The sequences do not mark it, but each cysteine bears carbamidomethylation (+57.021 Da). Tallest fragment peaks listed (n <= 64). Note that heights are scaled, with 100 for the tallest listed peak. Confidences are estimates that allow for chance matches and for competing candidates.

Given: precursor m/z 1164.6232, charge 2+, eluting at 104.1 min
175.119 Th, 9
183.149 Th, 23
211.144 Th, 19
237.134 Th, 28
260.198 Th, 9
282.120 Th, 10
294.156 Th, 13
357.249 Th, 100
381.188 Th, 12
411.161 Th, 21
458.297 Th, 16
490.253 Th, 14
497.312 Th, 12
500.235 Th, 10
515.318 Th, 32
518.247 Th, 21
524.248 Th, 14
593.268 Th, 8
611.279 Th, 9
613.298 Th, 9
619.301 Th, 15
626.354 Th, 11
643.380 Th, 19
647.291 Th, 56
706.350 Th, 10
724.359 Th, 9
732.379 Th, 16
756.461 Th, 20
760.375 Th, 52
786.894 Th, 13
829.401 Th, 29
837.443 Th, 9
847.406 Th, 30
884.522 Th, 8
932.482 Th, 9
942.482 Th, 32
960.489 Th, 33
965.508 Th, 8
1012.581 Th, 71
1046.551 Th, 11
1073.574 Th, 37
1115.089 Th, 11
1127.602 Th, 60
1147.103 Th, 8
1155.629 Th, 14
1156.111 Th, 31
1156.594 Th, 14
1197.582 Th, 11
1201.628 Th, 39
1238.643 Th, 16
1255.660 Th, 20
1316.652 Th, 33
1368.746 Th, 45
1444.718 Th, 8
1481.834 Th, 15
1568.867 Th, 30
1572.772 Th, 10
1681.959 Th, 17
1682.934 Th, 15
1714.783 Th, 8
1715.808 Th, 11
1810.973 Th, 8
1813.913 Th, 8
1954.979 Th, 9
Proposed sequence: VHGSHELSILQN[Deamidated]GAQLQGTPIK
Match confidence: 99%
Modified residues: deamidation on N12; Mass error: +3.6 ppm; Intensity explained: 87%; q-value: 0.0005; Species: Caenorhabditis elegans; Order taken from the database: G13-A14, I21-K22
Identified fragments: y3 at 357.249; y10 at 1012.581; y11 at 1127.602; b6 at 647.291; b7 at 760.375; y13 at 1368.746; b11 at 1201.628; b10 at 1073.574; b9 at 960.489; b12 at 1316.652; b9-H2O at 942.482; y5 at 515.318; parent-NH3++ at 1156.111; y15 at 1568.867; b8 at 847.406; b8-H2O at 829.401; b2 at 237.134; int. PI-CO at 183.149; int. GSHE at 411.161; b5 at 518.247; y12 at 1255.660; y7 at 756.461; int. PI at 211.144; y6 at 643.380; y16 at 1681.959; a7 at 732.379; y12-NH3 at 1238.643; y4 at 458.297; y14 at 1481.834; a5 at 490.253; parent-H2O++ at 1155.629; b15++ at 786.894; b3 at 294.156; b4 at 381.188; y5-H2O at 497.312; y6-NH3 at 626.354; y20++ at 1046.551; y21++ at 1115.089; b5-H2O at 500.235; int. HGS at 282.120; b15 at 1572.772; y2 at 260.198; b19-NH3 at 1954.979; b17 at 1813.913; b14 at 1444.718; y18-H2O++ at 965.508; y17 at 1810.973; y8 at 884.522

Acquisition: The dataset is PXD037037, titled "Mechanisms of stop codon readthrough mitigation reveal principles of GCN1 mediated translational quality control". The study covers Caenorhabditis elegans and Homo sapiens. The digesting enzyme was trypsin. Mass spectrometer Q Exactive HF, fragmentation HCD.